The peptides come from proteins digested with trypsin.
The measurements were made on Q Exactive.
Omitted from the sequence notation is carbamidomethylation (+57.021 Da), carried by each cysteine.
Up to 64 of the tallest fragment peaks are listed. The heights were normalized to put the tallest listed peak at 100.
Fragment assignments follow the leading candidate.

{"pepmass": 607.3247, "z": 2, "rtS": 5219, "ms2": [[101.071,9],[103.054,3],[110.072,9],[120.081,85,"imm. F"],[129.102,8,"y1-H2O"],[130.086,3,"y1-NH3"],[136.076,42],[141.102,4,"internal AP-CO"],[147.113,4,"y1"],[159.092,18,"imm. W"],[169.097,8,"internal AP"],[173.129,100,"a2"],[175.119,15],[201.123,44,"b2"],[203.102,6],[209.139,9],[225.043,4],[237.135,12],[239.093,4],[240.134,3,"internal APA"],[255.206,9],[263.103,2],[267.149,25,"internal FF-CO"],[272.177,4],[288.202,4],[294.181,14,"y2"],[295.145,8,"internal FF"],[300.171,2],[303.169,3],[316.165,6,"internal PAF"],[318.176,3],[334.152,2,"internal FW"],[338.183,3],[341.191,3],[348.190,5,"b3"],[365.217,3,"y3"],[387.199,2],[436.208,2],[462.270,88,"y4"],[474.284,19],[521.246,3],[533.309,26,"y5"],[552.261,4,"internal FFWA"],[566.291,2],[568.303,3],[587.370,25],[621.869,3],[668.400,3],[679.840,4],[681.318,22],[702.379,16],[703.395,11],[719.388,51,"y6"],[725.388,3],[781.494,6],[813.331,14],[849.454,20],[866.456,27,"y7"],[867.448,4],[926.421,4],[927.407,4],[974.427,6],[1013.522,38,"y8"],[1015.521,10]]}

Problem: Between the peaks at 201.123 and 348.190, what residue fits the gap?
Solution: The residue mass of phenylalanine (F) is 147.068, which matches the gap of 147.067.

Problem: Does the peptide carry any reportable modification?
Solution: None.

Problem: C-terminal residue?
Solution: K, lysine.

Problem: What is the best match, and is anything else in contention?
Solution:
- TVFFWAPAFK [very strong]
Looks chimeric with: HVTIDDYEFDIWIR (3+), giving y1 175.119, b2 237.135, y2 288.202, b3 338.183, y3 474.284, b5 566.291, y4 587.370, b6 681.318